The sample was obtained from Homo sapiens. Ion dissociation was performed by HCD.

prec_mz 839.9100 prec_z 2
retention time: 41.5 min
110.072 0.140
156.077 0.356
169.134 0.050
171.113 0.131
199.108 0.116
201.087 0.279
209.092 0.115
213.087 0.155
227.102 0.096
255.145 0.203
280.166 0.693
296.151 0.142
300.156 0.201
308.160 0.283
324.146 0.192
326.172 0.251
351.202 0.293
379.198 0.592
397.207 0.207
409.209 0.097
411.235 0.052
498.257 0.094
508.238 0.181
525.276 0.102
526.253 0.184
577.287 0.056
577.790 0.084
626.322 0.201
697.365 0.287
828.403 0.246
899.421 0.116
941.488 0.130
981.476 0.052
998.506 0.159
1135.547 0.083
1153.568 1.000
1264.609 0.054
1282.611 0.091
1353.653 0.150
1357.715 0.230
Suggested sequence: EPVAEPDIMATNGVVH (99%)
Modified residues: none
Matched intensity: 74%
Protein: Transforming growth factor-beta-induced protein ig-h3 (TGFBI, Q15582)
Protein positions: 611-626
Taxon: Homo sapiens
Observed mass: 1677.805 Da
Order not shown by the fragments: E1-P2, P6-D7, G13-V14
Fragment annotation:
- H immonium, 110.072
- y1, 156.077
- int VA, 171.113
- a2, 199.108
- int AE, 201.087
- b2-H2O, 209.092
- int PD, 213.087
- b2, 227.102
- y2, 255.145
- int VAE, 300.156
- b3-H2O, 308.160
- b3, 326.172
- b4-H2O, 379.198
- b4, 397.207
- y4, 411.235
- a5, 498.257
- b5-H2O, 508.238
- y5, 525.276
- b5, 526.253
- y11^2, 577.287
- y6, 626.322
- y7, 697.365
- y8, 828.403
- y9, 941.488
- y11-H2O, 1135.547
- y11, 1153.568
- y12-H2O, 1264.609
- y12, 1282.611
- y13, 1353.653